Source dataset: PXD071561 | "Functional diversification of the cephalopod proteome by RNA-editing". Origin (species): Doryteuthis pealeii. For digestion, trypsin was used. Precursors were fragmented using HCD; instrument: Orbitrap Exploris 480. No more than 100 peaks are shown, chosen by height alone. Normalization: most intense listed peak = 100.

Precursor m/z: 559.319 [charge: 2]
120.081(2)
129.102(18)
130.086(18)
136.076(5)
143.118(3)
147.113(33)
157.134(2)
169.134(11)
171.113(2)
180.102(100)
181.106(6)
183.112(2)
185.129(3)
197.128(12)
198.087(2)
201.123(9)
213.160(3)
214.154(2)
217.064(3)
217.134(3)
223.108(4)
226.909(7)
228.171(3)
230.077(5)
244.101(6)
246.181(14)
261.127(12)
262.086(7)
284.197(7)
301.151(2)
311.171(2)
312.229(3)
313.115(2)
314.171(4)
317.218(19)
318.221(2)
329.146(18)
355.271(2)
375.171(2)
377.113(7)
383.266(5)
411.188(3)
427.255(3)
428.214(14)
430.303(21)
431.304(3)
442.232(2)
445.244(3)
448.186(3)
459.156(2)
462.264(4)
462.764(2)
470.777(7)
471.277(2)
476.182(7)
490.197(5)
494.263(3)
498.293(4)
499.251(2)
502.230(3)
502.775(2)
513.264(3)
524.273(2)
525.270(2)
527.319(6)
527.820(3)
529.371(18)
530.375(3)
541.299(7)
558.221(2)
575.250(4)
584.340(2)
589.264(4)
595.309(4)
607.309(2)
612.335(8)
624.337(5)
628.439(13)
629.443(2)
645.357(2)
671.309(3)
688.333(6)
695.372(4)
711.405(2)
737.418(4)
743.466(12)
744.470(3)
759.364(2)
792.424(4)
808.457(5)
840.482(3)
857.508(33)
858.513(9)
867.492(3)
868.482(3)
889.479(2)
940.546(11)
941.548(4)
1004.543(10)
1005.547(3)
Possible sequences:
#1 IM[Oxidation]NDVVLAVK, 0.99
Intensity explained: 59%
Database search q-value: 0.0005
Assigned peaks:
y1-18	129.102
y1-17	130.086
y1	147.113
b2-64	197.128
y2-18	228.171
y2	246.181
b2	261.127
internal VLA	284.197
b3-64	311.171
internal VVL	312.229
internal DVV	314.171
y3	317.218
y3 iso1	318.221
internal NDV	329.146
b3	375.171
internal M[Oxidation]ND	377.113
internal VVLA	383.266
internal DVVL	427.255
internal NDVV	428.214
y4	430.303
y4 iso1	431.304
y9-64^2+	470.777
y9-64^2+ iso1	471.277
internal M[Oxidation]NDV	476.182
b4	490.197
y9-17^2+	494.263
y9^2+	502.775
b5-64	525.270
precursor-64^2+	527.319
precursor-64^2+ iso1	527.820
y5	529.371
y5 iso1	530.375
b5	589.264
b6-64	624.337
y6	628.439
y6 iso1	629.443
b6-17	671.309
b6	688.333
b7-64	737.418
y7	743.466
y7 iso1	744.470
b8-64	808.457
y8-17	840.482
y8	857.508
y8 iso1	858.513
y9-64	940.546
y9-64 iso1	941.548
y9	1004.543
y9 iso1	1005.547